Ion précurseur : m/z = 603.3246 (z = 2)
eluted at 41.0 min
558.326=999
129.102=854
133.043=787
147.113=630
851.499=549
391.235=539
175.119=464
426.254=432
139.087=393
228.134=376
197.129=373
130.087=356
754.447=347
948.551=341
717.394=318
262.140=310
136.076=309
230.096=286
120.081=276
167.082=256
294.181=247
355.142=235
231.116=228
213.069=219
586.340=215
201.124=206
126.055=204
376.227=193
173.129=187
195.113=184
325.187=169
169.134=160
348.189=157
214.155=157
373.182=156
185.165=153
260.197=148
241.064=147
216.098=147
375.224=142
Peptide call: C(cam)PPPPVPLNSK
Conf.: 99%
Mods: carbamidomethylation on C1; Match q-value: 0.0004; Neutral mass: 1204.635 Da; Residues the ladder does not order: C1-P2, P5-V6, P7-L8, N9-S10
Peaks accounted for: 147.113 = y1 | 348.189 = y3 | 558.326 = y5 | 754.447 = y7 | 851.499 = y8 | 426.254 = y8++ | 948.551 = y9 | 355.142 = b3 | 129.102 = y1-H2O | 130.087 = y1-NH3 | 133.043 = a1 | 230.096 = a2 | 294.181 = int(PPV) | 325.187 = int(PLN) | 391.235 = int(PPPV)

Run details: Digestion was done with trypsin. Tandem mass spectra were obtained on Q Exactive by means of HCD fragmentation.